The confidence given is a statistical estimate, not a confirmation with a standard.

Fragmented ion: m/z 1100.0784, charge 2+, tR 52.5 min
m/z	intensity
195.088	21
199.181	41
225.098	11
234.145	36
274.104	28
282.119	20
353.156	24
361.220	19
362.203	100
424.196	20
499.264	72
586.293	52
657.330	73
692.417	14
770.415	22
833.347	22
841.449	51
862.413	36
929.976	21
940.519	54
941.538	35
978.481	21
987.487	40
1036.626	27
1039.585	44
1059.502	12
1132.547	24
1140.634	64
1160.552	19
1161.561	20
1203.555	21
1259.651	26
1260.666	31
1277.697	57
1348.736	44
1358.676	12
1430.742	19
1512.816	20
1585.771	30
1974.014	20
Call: LLN(+0.98)GTSTYAHTVVAIASHGASK [low]
Precursor neutral mass: 2198.142 Da
Identified fragments: 195.088 -> int(HG); 199.181 -> a2; 225.098 -> int(SH); 234.145 -> y2; 274.104 -> int(N(+0.98)GT); 282.119 -> int(SHG); 353.156 -> int(ASHG); 362.203 -> y4; 499.264 -> y5; 586.293 -> y6; 657.330 -> y7; 770.415 -> y8; 841.449 -> y9; 940.519 -> y10; 978.481 -> y20-NH3²⁺; 1039.585 -> y11; 1059.502 -> b10; 1140.634 -> y12; 1160.552 -> b11; 1161.561 -> b11 iso1; 1260.666 -> y13-NH3; 1277.697 -> y13; 1348.736 -> y14; 1358.676 -> b13

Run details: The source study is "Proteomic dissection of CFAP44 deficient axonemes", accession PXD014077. Taxonomy: Leishmania mexicana MHOM/GT/2001/U1103. Sample details: strain: MHOM/GT/2001/U1103 Cas9 T7; material: flagellar skeletons (axonemes) of promastigotes; genotype: parental (Cas9 T7); extract: detergent- and salt-insoluble flagellar skeleton fraction. The protein sample was treated with trypsin for digestion. The fragmentation method was HCD, and the measurements were made on Q Exactive.